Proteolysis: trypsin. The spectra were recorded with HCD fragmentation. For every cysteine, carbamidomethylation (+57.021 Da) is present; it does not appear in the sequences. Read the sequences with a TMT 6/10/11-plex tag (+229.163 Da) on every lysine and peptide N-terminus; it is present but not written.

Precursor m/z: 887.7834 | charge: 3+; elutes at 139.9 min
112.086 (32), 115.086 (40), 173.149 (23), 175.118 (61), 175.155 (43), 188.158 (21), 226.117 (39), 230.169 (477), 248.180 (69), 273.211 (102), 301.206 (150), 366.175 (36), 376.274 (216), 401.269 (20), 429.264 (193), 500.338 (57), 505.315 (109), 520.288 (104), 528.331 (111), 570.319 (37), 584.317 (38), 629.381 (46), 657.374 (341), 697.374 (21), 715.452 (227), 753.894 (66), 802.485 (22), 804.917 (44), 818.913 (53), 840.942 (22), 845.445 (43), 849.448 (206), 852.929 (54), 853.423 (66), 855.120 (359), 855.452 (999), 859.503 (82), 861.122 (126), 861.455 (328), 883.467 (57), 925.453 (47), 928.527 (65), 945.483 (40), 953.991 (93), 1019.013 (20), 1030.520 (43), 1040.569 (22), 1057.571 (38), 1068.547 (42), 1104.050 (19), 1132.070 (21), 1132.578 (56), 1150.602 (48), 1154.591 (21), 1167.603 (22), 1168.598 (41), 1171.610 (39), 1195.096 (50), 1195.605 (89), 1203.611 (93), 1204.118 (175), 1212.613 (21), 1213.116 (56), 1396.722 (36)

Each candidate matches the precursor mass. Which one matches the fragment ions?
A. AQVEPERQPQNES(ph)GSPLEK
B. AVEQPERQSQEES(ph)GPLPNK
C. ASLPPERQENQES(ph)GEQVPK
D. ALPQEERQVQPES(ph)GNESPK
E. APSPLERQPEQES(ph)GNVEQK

A.

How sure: very high, 98%
Ion assignments:
* 112.09 = imm(R-17)
* 226.12 = QP internal
* 230.17 = whole tag
* 273.21 = a1
* 301.21 = b1
* 376.27 = y1
* 401.27 = a2
* 429.26 = b2
* 500.34 = a3
* 505.32 = y2
* 520.29 = b7^2
* 528.33 = b3
* 584.32 = b8^2
* 629.38 = a4
* 657.37 = b4
* 715.45 = y4
* 753.89 = b11^2
* 802.49 = y5
* 840.94 = y13-98^2
* 852.93 = b13-98^2
* 855.12 = parent-98^3
* 855.45 = parent-98^3 isotope
* 859.50 = y6
* 883.47 = b6
* 928.53 = y7-98
* 953.99 = y15-98^2
* 1057.57 = y8-98
* 1132.07 = y18-98^2
* 1150.60 = b8-17
* 1171.61 = y9-98
* 1396.72 = y11-98